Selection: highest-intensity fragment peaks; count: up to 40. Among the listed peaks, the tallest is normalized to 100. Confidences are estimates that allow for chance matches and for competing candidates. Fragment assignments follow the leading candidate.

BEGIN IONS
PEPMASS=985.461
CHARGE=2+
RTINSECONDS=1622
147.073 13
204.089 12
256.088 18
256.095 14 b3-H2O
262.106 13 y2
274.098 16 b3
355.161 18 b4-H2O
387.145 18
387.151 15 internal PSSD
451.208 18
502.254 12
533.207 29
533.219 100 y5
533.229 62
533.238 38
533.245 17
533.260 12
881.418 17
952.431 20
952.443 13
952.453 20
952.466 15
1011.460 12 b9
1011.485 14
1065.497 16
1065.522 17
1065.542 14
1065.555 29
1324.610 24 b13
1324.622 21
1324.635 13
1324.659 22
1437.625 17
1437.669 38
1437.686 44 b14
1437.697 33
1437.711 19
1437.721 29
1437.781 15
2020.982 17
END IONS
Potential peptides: {"DGTVPFWAHAGNAIPSSDQ": 0.90}
Modifications: none; Chemical formula: C87H124N24O29; Theoretical neutral mass: 1968.8966 Da; Backbone bonds with an ion: 5 of 18; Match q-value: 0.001; Taxon: Homo sapiens; Stretches of unproven order: D1-T3, V4-H9, A10-A13, P15-S17, D18-Q19

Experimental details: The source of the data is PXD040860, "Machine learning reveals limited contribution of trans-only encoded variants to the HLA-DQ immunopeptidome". Organism: Homo sapiens. A protease was not used on the sample before the peptides were measured. The instrument used was TripleTOF 5600.